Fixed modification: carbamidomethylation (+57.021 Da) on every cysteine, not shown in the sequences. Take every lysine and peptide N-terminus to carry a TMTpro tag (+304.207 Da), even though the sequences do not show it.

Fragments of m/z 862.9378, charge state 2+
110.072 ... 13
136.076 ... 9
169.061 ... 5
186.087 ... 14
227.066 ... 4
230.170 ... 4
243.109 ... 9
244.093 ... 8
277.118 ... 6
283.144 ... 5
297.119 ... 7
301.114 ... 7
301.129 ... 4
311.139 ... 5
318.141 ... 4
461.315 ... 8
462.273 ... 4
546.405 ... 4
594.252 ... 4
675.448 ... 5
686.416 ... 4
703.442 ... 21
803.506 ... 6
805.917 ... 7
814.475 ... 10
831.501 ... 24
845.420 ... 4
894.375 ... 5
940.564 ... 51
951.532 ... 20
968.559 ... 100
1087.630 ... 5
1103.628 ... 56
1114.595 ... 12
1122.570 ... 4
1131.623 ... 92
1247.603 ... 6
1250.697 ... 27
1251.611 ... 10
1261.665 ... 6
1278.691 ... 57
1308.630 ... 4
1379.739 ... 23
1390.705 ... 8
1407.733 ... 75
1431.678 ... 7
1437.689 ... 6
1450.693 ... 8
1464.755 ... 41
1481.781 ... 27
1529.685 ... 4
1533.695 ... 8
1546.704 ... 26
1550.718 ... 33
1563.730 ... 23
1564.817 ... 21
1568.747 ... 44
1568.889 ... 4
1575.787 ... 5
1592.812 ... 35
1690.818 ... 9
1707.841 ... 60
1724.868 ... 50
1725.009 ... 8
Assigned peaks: y3 +GQN at 318.141 | y5 +FE at 594.252 | y7 +HY at 894.375 | b1 +R at 461.315 | b3 +IE at 703.442 | b4 +Q at 831.501 | b5 +H at 968.559 | b6 +Y at 1131.623 | b7 +F at 1278.691 | b8 +E at 1407.733 | b9 +G at 1464.755 | b10 +Q at 1592.812 | y2-H2O at 243.109 | y2-NH3 at 244.093 | y3-NH3 at 301.114 | b3-NH3 at 686.416 | b4-NH3 at 814.475 | b5-NH3 at 951.532 | b6-NH3 at 1114.595 | b7-NH3 at 1261.665 | b8-NH3 at 1390.705 | b10-NH3 at 1575.787 | a2 at 546.405 | a3 at 675.448 | a4 at 803.506 | a5 at 940.564 | a6 at 1103.628 | a7 at 1250.697 | a8 at 1379.739 | a10 at 1564.817 | p at 1724.868 | GQ internal at 186.087 | FE internal at 277.118 | YF-CO internal at 283.144 | HY internal at 301.129 | YF internal at 311.139 | imm(H) at 110.072 | imm(Y) at 136.076
Potential peptides:
* RIEQHYFEGQN (prob. 99%)
Modified residues: only the fixed ones | Molecular formula: C70[13C]7H114N20[15N]2O23 | Error: +0.4 ppm | Cleavages seen: 9 of 10 | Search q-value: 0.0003 | Source protein: Metaxin-2 (MTX2, A0A9F5MVJ6) | Location: 199-209 | Protein's organism: Python bivittatus | Stretches of unproven order: I2-E3

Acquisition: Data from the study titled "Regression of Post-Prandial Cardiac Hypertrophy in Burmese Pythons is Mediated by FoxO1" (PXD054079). The sample analysed here came from Python bivittatus. The sample: material: heart ventricle tissue; mixed: pooled feeding timepoints (TMT multiplex). Enzymatic digestion was performed using trypsin. Spectra from Q Exactive HF-X. Multiply charged fragments may be listed at their singly charged m/z, since the data were charge-deconvoluted.